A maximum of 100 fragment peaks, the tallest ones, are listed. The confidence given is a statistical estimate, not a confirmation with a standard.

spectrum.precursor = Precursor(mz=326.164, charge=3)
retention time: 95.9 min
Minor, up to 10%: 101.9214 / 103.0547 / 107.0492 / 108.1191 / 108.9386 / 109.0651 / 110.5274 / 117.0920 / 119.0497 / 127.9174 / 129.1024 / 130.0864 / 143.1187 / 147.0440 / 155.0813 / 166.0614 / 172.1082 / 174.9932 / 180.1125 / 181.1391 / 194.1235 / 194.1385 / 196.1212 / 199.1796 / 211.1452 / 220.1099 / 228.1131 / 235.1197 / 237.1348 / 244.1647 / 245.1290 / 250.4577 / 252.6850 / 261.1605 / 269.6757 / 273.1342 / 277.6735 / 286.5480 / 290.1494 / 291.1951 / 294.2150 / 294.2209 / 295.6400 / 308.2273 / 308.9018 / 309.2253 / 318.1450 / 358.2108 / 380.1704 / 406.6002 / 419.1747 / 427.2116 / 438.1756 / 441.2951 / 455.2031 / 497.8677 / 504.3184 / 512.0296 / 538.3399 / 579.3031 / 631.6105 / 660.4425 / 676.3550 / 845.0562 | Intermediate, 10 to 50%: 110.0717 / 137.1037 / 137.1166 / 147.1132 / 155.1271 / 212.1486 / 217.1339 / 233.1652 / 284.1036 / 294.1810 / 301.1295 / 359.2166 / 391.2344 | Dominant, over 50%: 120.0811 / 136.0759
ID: YHPGYFGK[Label:13C(6)15N(2)]
Match confidence: high, 99%
Elemental formula: C42[13C]6H61N9[15N]2O11; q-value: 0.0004; From protein: Large ribosomal subunit protein uL15 (RPL27A, P46776); Residues: 48-55; Species: Homo sapiens; Residues the ladder does not order: Y1-H2
Fragment matches: 120.0811 (imm. F) | 136.0759 (imm. Y) | 301.1295 (b2+) | 212.1486 (y2+) | 137.1166 (y1-H2O+) | 359.2166 (y3+) | 110.0717 (imm. H) | 155.1271 (y1+) | 455.2031 (b4+) | 194.1385 (y2-H2O+) | 155.0813 (int PG) | 273.1342 (a2+) | 318.1450 (int PGY) | 180.1125 (y3++) | 235.1197 (int HP) | 579.3031 (y5+) | 676.3550 (y6+) | 427.2116 (a4+) | 380.1704 (b3-H2O+)

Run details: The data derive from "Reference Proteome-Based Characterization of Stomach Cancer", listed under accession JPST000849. This sample is of Homo sapiens origin. Conditions of this sample: strain: MKN-45; material: cells; health: stomach cancer; fraction: fraction 7. Digestion was done with trypsin. Acquired on Q Exactive with HCD.